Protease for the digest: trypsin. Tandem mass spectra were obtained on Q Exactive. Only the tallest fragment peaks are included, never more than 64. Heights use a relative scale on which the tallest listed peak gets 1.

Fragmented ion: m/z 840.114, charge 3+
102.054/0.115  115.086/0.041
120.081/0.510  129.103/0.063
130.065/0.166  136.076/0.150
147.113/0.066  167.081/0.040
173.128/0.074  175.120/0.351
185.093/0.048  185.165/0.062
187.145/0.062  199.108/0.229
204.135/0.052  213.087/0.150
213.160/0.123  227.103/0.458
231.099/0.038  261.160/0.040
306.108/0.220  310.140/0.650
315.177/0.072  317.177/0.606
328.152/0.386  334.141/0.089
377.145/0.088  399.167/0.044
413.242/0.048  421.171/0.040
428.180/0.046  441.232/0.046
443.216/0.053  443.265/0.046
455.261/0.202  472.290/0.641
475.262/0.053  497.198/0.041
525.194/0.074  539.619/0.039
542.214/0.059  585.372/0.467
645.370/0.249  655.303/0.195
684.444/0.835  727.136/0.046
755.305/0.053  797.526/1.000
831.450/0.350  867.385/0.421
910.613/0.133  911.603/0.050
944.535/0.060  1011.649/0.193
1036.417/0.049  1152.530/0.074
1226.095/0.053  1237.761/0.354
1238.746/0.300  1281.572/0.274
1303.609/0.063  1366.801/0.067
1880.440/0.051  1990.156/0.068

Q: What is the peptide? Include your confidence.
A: IPESNNPDWVEPETILVIPSIR
Estimated probability: 99%

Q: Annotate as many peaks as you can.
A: 102.054 immonium E, 167.081 int(PS-H2O), 175.120 y1, 185.093 int(PS), 185.165 int(LV-CO), 199.108 int(PE-CO), 213.087 int(PD), 213.160 int(LV), 227.103 int(PE), 231.099 int(ET), 310.140 int(PET-H2O), 328.152 int(PET), 399.167 int(PDW), 428.180 int(PESN), 441.232 int(PETI), 455.261 y4-NH3, 472.290 y4, 585.372 y5, 655.303 b6, 684.444 y6, 797.526 y7, 867.385 b8, 910.613 y8, 1011.649 y9, 1036.417 b9-NH3, 1152.530 b10, 1237.761 y11, 1281.572 b11, 1366.801 y12